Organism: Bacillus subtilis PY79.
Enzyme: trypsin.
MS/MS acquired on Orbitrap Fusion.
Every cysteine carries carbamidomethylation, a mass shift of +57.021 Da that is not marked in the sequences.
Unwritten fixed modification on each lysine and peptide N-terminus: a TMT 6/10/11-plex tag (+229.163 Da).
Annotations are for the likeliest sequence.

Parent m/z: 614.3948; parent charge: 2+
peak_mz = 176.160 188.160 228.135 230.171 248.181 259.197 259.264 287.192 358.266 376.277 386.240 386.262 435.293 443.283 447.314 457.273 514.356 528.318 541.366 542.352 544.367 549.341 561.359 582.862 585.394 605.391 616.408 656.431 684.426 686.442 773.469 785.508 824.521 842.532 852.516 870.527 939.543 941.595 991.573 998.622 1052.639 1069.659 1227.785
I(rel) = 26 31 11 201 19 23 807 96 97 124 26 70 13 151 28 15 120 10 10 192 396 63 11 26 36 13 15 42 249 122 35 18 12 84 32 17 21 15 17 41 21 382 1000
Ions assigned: y_1 +K (376.277) | y_2 +A (447.314) | y_3 +P (544.367) | y_5 +AA (686.442) | y_6 +V (785.508) | y_7 +G (842.532) | y_8 +V (941.595) | b_1 +G (287.192) | b_2 +V (386.262) | b_3 +G (443.283) | b_4 +V (542.352) | b_6 +AA (684.426) | b_8 +PA (852.516) | a_1 (259.197) | a_2 (358.266) | a_4 (514.356) | a_6 (656.431) | a_8 (824.521) | parent-H2O 2+ (605.391) | parent (1227.785) | int(GVA) (228.135) | tag ion (230.171)
ID: GVGVAAPAK
Estimated probability: 0.99
Chemical formula: C50[13C]8H100N12[15N]2O14 | Theoretical neutral mass: 1226.7753 Da | Explained intensity: 65% | Backbone bonds with an ion: 7 of 8 | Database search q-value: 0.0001 | Protein match: Catalase-2 (katE, P42234) | Location: 509-517 | Neutral mass: 1226.775 Da